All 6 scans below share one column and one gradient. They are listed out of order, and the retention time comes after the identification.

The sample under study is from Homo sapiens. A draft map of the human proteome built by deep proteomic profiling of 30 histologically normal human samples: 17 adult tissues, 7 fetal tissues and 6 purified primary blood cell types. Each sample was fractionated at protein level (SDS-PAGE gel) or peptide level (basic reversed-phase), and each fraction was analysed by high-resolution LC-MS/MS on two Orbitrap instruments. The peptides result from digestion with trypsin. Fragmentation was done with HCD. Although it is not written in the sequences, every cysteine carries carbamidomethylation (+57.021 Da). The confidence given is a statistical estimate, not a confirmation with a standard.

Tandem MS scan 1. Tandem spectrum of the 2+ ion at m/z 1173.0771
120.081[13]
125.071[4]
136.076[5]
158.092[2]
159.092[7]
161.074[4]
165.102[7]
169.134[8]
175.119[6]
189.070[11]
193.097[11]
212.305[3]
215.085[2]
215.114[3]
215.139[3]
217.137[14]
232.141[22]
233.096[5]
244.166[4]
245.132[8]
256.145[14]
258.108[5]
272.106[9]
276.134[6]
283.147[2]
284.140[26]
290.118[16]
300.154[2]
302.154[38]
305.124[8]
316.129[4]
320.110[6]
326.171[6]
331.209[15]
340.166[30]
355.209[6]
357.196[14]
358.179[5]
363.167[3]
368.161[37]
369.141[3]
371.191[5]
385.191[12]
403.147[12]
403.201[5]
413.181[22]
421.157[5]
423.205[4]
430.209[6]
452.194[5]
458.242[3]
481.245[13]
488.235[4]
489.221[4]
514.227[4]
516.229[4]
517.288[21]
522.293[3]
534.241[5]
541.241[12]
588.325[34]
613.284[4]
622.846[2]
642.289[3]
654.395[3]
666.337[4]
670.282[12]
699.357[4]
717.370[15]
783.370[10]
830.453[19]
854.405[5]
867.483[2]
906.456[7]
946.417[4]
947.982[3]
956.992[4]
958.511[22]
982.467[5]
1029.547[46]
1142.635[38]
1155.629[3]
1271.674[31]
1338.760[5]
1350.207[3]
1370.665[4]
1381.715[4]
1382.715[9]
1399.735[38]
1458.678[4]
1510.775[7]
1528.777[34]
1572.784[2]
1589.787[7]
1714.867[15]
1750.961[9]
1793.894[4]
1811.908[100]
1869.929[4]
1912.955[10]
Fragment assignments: 175.119 y1 +R; 232.141 y2 +G; 331.209 y3 +V; 517.288 y4 +W; 588.325 y5 +A; 717.370 y6 +E; 830.453 y7 +L; 958.511 y8 +Q; 1029.547 y9 +A; 1142.635 y10 +L; 1271.674 y11 +E; 1399.735 y12 +Q; 1528.777 y13 +E; 1714.867 y14 +W; 1811.908 y15 +P; 906.456 y15(2+); 1912.955 y16 +T; 245.132 b2 +LM; 302.154 b3 +G; 534.241 b5 +MT; 946.417 b8 +PWE; 158.092 y1-NH3; 215.114 y2-NH3; 699.357 y6-H2O; 1381.715 y12-H2O; 1382.715 y12-NH3; 1510.775 y13-H2O; 1793.894 y15-H2O; 947.982 y16-H2O(2+); 284.140 b3-H2O; 516.229 b5-H2O; 613.284 b6-H2O; 217.137 a2; 161.074 int. MG-CO; 189.070 int. MG; 215.085 int. MT-H2O; 233.096 int. MT; 258.108 int. EQ; 272.106 int. GMT-H2O; 290.118 int. GMT; 316.129 int. WE; 320.110 int. MGM; 371.191 int. QEL; 413.181 int. PWE; 421.157 int. MGMT; 514.227 int. TPWE; 541.241 int. PWEQ; 670.282 int. PWEQE; 783.370 int. PWEQEL; 159.092 imm W
Proposed peptides:
  LMGMTPWEQELAQLEAWVGR	99%
RT (min): 80.9

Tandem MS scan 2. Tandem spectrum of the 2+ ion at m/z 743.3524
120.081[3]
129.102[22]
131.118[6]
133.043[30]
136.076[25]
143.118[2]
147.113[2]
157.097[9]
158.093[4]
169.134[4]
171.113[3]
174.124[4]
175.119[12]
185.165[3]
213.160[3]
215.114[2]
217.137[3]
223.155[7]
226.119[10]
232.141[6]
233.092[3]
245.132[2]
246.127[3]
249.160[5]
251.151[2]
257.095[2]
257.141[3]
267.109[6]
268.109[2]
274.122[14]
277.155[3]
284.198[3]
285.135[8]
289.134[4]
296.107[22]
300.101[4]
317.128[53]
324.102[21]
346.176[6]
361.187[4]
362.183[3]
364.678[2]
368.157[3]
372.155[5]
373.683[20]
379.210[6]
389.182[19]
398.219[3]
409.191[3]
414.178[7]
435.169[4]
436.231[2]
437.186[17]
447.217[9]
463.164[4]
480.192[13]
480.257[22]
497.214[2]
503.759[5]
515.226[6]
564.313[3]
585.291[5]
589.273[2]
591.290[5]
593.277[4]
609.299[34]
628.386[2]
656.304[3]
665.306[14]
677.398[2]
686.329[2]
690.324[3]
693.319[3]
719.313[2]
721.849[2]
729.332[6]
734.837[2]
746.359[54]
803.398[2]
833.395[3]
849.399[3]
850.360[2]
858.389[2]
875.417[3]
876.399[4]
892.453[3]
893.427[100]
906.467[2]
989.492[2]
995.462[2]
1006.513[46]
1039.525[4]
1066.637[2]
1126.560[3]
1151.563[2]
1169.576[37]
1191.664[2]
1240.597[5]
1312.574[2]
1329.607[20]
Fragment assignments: 175.119 y1 +R; 232.141 y2 +G; 379.210 y3 +F; 480.257 y4 +T; 609.299 y5 +E; 746.359 y6 +H; 373.683 y6(2+); 893.427 y7 +F; 447.217 y7(2+); 1006.513 y8 +I; 503.759 y8(2+); 1169.576 y9 +Y; 585.291 y9(2+); 1329.607 y10 +C; 665.306 y10(2+); 157.097 b1 +[+43.0058]-I; 317.128 b2 +C; 480.192 b3 +Y; 593.277 b4 +I; 158.093 y1-NH3; 215.114 y2-NH3; 362.183 y3-NH3; 591.290 y5-H2O; 729.332 y6-NH3; 364.678 y6-H2O(2+); 875.417 y7-H2O; 876.399 y7-NH3; 989.492 y8-NH3; 1151.563 y9-H2O; 1312.574 y10-NH3; 129.102 a1; 289.134 a2; 734.837 p-NH3(2+); 249.160 int. YI-CO; 257.141 int. FH-CO; 267.109 int. HE; 277.155 int. YI; 285.135 int. FH; 296.107 int. CY-CO; 324.102 int. CY; 368.157 int. HET; 398.219 int. IFH; 414.178 int. FHE; 437.186 int. CYI; 515.226 int. FHET; 120.081 imm F; 133.043 imm C(cam); 136.076 imm Y
Proposed peptides:
  [+43.0058]-ICYIFHETFGR	99%
RT (min): 74.1

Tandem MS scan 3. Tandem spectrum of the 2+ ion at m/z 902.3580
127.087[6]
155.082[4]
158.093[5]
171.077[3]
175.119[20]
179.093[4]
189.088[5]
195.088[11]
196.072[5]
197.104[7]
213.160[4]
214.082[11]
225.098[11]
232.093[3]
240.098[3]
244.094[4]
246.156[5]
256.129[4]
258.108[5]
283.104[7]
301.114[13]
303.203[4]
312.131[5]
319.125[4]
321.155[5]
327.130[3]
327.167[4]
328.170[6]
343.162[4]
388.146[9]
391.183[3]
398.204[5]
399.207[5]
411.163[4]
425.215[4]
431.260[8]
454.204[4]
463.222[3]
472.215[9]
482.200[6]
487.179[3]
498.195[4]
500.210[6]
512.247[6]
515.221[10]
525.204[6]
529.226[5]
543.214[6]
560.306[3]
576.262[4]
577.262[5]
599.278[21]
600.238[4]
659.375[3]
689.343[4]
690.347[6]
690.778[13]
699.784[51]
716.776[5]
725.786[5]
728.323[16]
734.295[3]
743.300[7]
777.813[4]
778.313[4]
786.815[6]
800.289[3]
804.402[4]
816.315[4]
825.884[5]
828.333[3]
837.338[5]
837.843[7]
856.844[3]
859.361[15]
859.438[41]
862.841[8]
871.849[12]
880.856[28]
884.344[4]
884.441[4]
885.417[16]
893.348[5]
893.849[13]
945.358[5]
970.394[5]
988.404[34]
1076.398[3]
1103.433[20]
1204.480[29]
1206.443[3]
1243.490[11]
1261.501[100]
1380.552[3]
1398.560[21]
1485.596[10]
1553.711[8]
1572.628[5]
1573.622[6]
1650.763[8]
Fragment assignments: 175.119 y1 +R; 425.215 y3 +SY; 512.247 y4 +S; 599.278 y5 +S; 728.323 y6 +E; 859.361 y7 +M; 988.404 y8 +E; 1103.433 y9 +D; 1204.480 y10 +T; 1261.501 y11 +G; 1398.560 y12 +H; 699.784 y12(2+); 1485.596 y13 +S; 743.300 y13(2+); 1572.628 y14 +S; 786.815 y14(2+); 837.338 y15(2+) +T; 232.093 b2 +[+43.0058]-ST; 319.125 b3 +S; 543.214 b5 +SH; 600.238 b6 +G; 816.315 b8 +TD; 945.358 b9 +E; 1076.398 b10 +M; 158.093 y1-NH3; 321.155 y2-NH3; 970.394 y8-H2O; 1243.490 y11-H2O; 1380.552 y12-H2O; 690.778 y12-H2O(2+); 734.295 y13-H2O(2+); 777.813 y14-H2O(2+); 828.333 y15-H2O(2+); 214.082 b2-H2O; 301.114 b3-H2O; 388.146 b4-H2O; 525.204 b5-H2O; 515.221 a5; 893.348 p-H2O(2+); 893.849 p-NH3(2+); 171.077 int. TS-H2O; 189.088 int. TS; 195.088 int. HG; 197.104 int. SH-CO; 225.098 int. SH; 312.131 int. SSH; 411.163 int. HGTD; 778.313 y14-H2O(2+)+i; 837.843 y15(2+)+i; 1573.622 y14+i
Proposed peptides:
  [+43.0058]-STSSHGTDEMESSSYR	99%
RT (min): 22.2

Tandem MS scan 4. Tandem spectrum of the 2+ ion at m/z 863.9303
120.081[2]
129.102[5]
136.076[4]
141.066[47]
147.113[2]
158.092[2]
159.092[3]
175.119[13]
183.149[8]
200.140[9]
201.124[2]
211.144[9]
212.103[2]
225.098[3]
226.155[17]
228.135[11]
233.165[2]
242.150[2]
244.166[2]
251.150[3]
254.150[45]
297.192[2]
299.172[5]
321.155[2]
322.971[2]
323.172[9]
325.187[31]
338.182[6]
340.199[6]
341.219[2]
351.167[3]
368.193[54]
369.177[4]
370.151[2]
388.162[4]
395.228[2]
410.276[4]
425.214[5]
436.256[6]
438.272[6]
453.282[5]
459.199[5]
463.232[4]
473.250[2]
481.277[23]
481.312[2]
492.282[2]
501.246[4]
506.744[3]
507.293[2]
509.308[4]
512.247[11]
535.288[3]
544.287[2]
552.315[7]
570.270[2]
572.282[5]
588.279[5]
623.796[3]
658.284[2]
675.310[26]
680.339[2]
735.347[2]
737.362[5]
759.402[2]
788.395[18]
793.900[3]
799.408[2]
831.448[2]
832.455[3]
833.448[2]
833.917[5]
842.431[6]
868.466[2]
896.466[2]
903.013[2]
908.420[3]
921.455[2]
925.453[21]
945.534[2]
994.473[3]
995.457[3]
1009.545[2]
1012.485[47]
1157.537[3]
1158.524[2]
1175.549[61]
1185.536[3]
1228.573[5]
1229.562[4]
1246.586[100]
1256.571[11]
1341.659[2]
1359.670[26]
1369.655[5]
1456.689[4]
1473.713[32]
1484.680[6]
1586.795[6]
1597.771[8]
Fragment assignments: 175.119 y1 +R; 338.182 y2 +Y; 425.214 y3 +S; 512.247 y4 +S; 675.310 y5 +Y; 788.395 y6 +I; 925.453 y7 +H; 463.232 y7(2+); 1012.485 y8 +S; 506.744 y8(2+); 1175.549 y9 +Y; 588.279 y9(2+); 1246.586 y10 +A; 623.796 y10(2+); 1359.670 y11 +I; 680.339 y11(2+); 1473.713 y12 +N; 737.362 y12(2+); 1586.795 y13 +L; 793.900 y13(2+); 141.066 b1 +[+43.0058]-P; 254.150 b2 +L; 368.193 b3 +N; 481.277 b4 +I; 552.315 b5 +A; 158.092 y1-NH3; 321.155 y2-NH3; 658.284 y5-NH3; 908.420 y7-NH3; 994.473 y8-H2O; 995.457 y8-NH3; 1157.537 y9-H2O; 1158.524 y9-NH3; 1228.573 y10-H2O; 1229.562 y10-NH3; 1341.659 y11-H2O; 1456.689 y12-NH3; 351.167 b3-NH3; 535.288 b5-NH3; 921.455 b8-H2O; 226.155 a2; 340.199 a3; 453.282 a4; 200.140 int. LN-CO; 225.098 int. SH; 228.135 int. LN; 251.150 int. HI; 299.172 int. NIA; 341.219 int. LNI; 370.151 int. YSH-H2O; 388.162 int. YSH; 459.199 int. AYSH; 501.246 int. YSHI; 136.076 imm Y
Proposed peptides:
  [+43.0058]-PLNIAYSHIYSSYR	99%
RT (min): 64.9

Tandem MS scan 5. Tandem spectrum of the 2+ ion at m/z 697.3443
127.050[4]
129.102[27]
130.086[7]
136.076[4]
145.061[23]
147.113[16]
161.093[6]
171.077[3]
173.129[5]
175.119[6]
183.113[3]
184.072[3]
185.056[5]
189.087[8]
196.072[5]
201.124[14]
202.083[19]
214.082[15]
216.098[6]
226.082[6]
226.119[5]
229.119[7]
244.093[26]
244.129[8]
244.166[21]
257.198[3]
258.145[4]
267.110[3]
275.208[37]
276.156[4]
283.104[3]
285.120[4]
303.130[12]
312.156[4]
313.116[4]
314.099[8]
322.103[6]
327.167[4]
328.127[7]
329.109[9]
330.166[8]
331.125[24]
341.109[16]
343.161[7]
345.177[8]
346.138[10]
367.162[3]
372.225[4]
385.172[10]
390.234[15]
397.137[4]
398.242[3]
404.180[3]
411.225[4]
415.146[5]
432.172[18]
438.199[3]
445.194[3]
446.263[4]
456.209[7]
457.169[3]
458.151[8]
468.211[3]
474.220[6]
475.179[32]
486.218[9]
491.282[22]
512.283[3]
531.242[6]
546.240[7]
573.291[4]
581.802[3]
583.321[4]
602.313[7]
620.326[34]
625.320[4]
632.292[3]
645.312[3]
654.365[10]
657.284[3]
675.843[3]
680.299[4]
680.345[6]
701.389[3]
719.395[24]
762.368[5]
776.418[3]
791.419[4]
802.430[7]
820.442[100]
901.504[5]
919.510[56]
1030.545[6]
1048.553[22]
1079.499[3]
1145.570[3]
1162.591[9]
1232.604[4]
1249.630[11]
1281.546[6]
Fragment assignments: 147.113 y1 +K; 275.208 y2 +K; 390.234 y3 +D; 491.282 y4 +T; 620.326 y5 +E; 719.395 y6 +V; 820.442 y7 +T; 919.510 y8 +V; 1048.553 y9 +E; 1162.591 y10 +N; 581.802 y10(2+); 1249.630 y11 +S; 625.320 y11(2+); 145.061 b1 +[+43.0058]-T; 346.138 b3 +SN; 475.179 b4 +E; 129.102 y1-H2O; 130.086 y1-NH3; 257.198 y2-H2O; 372.225 y3-H2O; 602.313 y5-H2O; 701.389 y6-H2O; 802.430 y7-H2O; 901.504 y8-H2O; 1030.545 y9-H2O; 1145.570 y10-NH3; 573.291 y10-NH3(2+); 1232.604 y11-NH3; 214.082 b2-H2O; 328.127 b3-H2O; 329.109 b3-NH3; 457.169 b4-H2O; 458.151 b4-NH3; 657.284 b6-H2O; 173.129 int. VT-CO; 183.113 int. VT-H2O; 184.072 int. SN-H2O; 201.124 int. VT; 202.083 int. SN; 216.098 int. NE-CO; 226.082 int. NE-H2O; 229.119 int. EV; 244.093 int. NE; 244.129 int. DK; 312.156 int. EVT-H2O; 313.116 int. SNE-H2O; 327.167 int. TDK-H2O; 330.166 int. EVT; 331.125 int. SNE; 343.161 int. NEV; 345.177 int. TDK; 445.194 int. VETD; 474.220 int. ETDK
Proposed peptides:
  [+43.0058]-TSNEVTVETDKK	99%
RT (min): 18.3

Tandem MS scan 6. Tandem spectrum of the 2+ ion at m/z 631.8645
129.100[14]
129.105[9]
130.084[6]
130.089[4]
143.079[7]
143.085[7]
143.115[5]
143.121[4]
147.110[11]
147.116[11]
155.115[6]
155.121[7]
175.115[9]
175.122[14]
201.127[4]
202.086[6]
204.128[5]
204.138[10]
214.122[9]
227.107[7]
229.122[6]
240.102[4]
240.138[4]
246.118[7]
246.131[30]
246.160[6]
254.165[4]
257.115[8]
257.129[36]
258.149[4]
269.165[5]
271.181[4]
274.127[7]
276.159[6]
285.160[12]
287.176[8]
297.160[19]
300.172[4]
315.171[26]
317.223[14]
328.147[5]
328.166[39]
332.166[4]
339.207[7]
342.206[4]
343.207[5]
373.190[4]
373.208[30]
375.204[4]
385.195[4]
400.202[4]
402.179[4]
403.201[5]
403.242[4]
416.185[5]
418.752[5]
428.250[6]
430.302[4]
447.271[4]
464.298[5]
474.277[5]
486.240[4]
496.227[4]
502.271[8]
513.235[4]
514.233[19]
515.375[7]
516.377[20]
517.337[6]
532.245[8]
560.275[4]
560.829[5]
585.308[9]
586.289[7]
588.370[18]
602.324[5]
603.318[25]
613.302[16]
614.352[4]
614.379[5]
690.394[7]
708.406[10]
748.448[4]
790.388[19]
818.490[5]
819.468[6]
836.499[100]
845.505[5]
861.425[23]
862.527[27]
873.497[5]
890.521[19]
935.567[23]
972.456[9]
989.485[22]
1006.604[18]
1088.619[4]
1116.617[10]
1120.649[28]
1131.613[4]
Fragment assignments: 147.110 y1 +K; 276.159 y2 +E; 373.208 y3 +P; 836.499 y7; 418.752 y7(2+); 935.567 y8 +V; 1006.604 y9 +A; 1120.649 y10 +N; 560.829 y10(2+); 143.079 b1 +[+43.0058]-V; 257.129 b2 +N; 328.166 b3 +A; 890.521 b8; 1116.617 b10 +PE; 130.084 y1-NH3; 258.149 y2-H2O; 818.490 y7-H2O; 819.468 y7-NH3; 873.497 b8-NH3; 300.172 a3; 862.527 a8; 1088.619 a10; 464.298 int. PRPI; 690.394 int. PRPIPE
Proposed peptides:
  [+43.0058]-VNAVPRPIPEK	99%
RT (min): 35.8